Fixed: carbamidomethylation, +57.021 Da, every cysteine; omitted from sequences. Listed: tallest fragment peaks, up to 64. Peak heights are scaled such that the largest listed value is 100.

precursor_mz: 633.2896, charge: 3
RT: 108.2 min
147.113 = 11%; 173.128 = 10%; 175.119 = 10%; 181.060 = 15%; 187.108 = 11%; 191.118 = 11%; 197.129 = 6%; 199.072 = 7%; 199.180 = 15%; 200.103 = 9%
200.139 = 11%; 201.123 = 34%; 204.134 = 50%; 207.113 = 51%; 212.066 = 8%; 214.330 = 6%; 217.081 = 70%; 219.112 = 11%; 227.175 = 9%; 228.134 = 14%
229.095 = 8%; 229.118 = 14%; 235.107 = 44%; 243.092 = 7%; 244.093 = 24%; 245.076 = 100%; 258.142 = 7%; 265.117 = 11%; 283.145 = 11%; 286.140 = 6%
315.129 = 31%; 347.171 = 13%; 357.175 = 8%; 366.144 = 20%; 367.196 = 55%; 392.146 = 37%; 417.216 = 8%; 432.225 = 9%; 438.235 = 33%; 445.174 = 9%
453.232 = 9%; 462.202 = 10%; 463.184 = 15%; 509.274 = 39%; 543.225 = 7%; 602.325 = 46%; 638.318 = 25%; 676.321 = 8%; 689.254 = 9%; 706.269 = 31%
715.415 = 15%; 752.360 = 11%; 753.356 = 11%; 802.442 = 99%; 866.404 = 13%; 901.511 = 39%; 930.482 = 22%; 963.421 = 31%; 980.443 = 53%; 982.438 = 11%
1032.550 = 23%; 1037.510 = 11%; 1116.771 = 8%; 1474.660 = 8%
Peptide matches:
* DEFAQDLVNNNEAAYGK: very high
PTMs: none
Molecular formula: C81H120N22O31
Calculated mass: 1896.8490 Da
Error: -1.1 ppm
Cleavages seen: 13 of 16
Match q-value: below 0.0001
Protein's organism: Bdellovibrio bacteriovorus
Stretches of unproven order: D1-E2, Q5-D6, L7-V8
Fragment annotation:
147.113 = 11% [y1]; 173.128 = 10% [unknown]; 175.119 = 10% [unknown]; 181.060 = 15% [unknown]; 187.108 = 11% [y2-NH3]; 191.118 = 11% [internal FA-CO]; 197.129 = 6% [unknown]; 199.072 = 7% [unknown]; 199.180 = 15% [unknown]; 200.103 = 9% [internal AQ]
200.139 = 11% [unknown]; 201.123 = 34% [internal DL-CO]; 204.134 = 50% [y2]; 207.113 = 51% [unknown]; 212.066 = 8% [unknown]; 214.330 = 6% [unknown]; 217.081 = 70% [a2]; 219.112 = 11% [internal FA]; 227.175 = 9% [unknown]; 228.134 = 14% [unknown]
229.095 = 8% [internal NN]; 229.118 = 14% [internal DL]; 235.107 = 44% [unknown]; 243.092 = 7% [unknown]; 244.093 = 24% [internal QD]; 245.076 = 100% [b2]; 258.142 = 7% [unknown]; 265.117 = 11% [unknown]; 283.145 = 11% [unknown]; 286.140 = 6% [unknown]
315.129 = 31% [internal AQD]; 347.171 = 13% [internal FAQ]; 357.175 = 8% [internal QDL]; 366.144 = 20% [unknown]; 367.196 = 55% [y3]; 392.146 = 37% [b3]; 417.216 = 8% [unknown]; 432.225 = 9% [unknown]; 438.235 = 33% [y4]; 445.174 = 9% [b4-H2O]
453.232 = 9% [unknown]; 462.202 = 10% [internal FAQD]; 463.184 = 15% [b4]; 509.274 = 39% [y5]; 543.225 = 7% [unknown]; 602.325 = 46% [unknown]; 638.318 = 25% [y6]; 676.321 = 8% [unknown]; 689.254 = 9% [unknown]; 706.269 = 31% [b6]
715.415 = 15% [unknown]; 752.360 = 11% [y7]; 753.356 = 11% [unknown]; 802.442 = 99% [unknown]; 866.404 = 13% [y8]; 901.511 = 39% [unknown]; 930.482 = 22% [unknown]; 963.421 = 31% [y9-NH3]; 980.443 = 53% [y9]; 982.438 = 11% [unknown]
1032.550 = 23% [unknown]; 1037.510 = 11% [unknown]; 1116.771 = 8% [unknown]; 1474.660 = 8% [unknown]
Probably co-isolated: AYMVSLGIAADR [z=2] - y1 175.119, b2 235.107, y6 602.325, y7 715.415, y8 802.442, y9 901.511, y10 1032.550

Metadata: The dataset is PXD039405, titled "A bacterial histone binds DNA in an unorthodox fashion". The sample: organism: Bdellovibrio bacteriovorus; material: cells; extract: whole cell extract; method: Q Exactive, HCD, 120 min gradient. Protease used: trypsin. Fragmentation = HCD.